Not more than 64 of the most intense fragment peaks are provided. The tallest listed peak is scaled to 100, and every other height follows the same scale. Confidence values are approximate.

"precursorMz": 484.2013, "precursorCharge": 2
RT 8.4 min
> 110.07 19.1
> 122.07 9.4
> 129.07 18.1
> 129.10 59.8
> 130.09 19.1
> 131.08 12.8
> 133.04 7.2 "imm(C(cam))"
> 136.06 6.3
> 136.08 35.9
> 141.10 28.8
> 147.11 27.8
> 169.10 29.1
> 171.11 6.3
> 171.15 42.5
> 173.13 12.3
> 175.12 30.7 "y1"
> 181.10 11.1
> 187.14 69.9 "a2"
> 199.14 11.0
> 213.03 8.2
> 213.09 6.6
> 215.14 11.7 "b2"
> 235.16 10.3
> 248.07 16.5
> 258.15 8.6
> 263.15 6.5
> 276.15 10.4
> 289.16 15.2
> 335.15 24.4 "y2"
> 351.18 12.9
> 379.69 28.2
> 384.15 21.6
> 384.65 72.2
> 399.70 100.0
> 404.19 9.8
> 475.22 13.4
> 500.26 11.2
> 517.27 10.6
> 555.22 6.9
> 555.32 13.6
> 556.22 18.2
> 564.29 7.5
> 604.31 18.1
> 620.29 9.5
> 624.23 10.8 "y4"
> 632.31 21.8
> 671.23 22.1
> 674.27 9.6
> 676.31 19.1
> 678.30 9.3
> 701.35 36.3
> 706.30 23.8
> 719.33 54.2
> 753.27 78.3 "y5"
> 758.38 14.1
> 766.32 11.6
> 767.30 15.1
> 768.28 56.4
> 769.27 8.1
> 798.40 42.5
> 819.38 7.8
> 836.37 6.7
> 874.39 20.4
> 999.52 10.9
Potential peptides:
1) TIEEC(+57.02)C(+57.02)R	0.95
Modified residues: carbamidomethylation on C5 and carbamidomethylation on C6
Molecular formula: C36H62N12O15S2
Error: -1.9 ppm
Share of listed intensity explained: 17%
Backbone bonds with an ion: 4 of 6
From protein: Tripartite motif-containing 55 (Trim55, G3X8Y1)
Observed mass: 966.388 Da
Residues the ladder does not order: T1-I2, E4-C5

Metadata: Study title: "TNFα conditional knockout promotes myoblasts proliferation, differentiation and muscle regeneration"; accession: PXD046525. In terms of species, the sample is from Mus musculus. The study asks how loss of TNFα in muscle affects myoblast differentiation and which proteins in the TNFα pathway change. Primary myoblasts from floxed control and TNFα conditional knockout mice were differentiated for 2 days, and their nuclear and cytoplasmic proteins were profiled separately. Sample details: material: primary myoblasts; genotype: floxed control (Tnf flox); time: 2 days differentiation; extract: cytoplasmic protein fraction. Protease used: trypsin. Recorded with HCD fragmentation (instrument: Orbitrap Exploris 480).